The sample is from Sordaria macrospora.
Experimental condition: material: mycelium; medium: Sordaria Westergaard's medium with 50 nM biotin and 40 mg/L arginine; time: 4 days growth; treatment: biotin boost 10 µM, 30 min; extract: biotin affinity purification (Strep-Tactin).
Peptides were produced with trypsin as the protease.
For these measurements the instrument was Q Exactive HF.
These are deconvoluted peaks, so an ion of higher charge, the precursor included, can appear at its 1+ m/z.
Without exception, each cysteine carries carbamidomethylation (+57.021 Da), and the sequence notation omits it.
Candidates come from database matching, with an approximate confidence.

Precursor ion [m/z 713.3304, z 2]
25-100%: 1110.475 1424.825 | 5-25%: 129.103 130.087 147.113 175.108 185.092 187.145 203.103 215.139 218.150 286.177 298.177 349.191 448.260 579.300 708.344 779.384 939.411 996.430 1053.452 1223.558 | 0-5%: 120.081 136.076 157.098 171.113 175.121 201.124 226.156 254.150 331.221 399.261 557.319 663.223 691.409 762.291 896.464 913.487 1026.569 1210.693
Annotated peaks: 1110.48 y11; 185.09 b2-H2O; 203.10 b2; 1223.56 y12; 349.19 y3; 175.11 a2; 187.15 TL-CO internal; 130.09 y1-NH3; 1053.45 y10; 298.18 b3-H2O; 779.38 y7; 218.15 y2; 579.30 y5; 939.41 y8; 147.11 y1; 996.43 y9; 448.26 y4; 215.14 TL internal; 129.10 y1-H2O; 708.34 y6; 171.11 LG internal; 201.12 y2-NH3
What it could be:
#1 TTLGGGCAEMVMAK | 99%
Calculated monoisotopic mass: 1424.6462 Da; Mass error: +0.0 ppm; Cleavages seen: 12 of 13; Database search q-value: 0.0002; Source protein: CCT-beta (SMACR_03648, A0A8S9A137); Position in protein: 358-371; Protein's organism: Sordaria macrospora; Measured neutral mass: 1424.646 Da